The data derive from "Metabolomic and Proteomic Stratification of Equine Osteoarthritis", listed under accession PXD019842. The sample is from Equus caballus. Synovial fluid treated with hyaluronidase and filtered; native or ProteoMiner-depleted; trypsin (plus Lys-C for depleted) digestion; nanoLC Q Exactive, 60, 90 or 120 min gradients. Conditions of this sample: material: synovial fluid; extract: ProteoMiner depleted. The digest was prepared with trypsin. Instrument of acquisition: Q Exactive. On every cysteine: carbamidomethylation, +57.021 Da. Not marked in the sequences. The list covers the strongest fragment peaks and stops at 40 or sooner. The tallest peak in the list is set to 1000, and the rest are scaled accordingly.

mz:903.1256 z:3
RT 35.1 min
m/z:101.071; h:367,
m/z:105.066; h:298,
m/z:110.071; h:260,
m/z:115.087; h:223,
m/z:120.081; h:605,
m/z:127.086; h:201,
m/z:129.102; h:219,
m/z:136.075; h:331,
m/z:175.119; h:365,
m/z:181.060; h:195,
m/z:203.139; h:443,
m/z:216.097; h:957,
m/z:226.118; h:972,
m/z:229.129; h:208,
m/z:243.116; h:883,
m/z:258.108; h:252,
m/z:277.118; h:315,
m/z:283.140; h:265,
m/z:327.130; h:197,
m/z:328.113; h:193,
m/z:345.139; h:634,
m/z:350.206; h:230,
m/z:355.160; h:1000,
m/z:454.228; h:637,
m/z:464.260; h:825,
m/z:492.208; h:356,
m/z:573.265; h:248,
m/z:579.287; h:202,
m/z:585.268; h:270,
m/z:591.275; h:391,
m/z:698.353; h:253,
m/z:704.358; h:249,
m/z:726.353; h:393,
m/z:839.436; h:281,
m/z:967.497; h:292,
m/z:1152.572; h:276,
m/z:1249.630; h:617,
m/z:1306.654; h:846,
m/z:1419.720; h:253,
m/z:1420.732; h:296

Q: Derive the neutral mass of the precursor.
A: 2706.355 Da, which is the difference m/z − 1.00728 multiplied by 3.

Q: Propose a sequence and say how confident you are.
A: SQEFVIPQEVMLGPGQQLFDFAAR
Certainty: high

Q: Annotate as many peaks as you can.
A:
101.071,imm Q
120.081,imm F
175.119,y1
216.097,b2
226.118,int. PQ
229.129,y2-NH3
258.108,int. QE
277.118,int. EF
283.140,int. PGQ
327.130,b3-H2O
328.113,b3-NH3
345.139,b3
355.160,int. PQE
454.228,int. PQEV
464.260,y4
492.208,b4
573.265,b5-H2O
579.287,y5
585.268,int. PQEVM
591.275,b5
698.353,int. PQEVML
704.358,b6
726.353,y6
839.436,y7
967.497,y8
1152.572,y10
1249.630,y11
1306.654,y12

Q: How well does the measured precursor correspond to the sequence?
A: m/z (calc) = 903.1231; error = +2.7 ppm.

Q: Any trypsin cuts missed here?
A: Missed cleavages: none.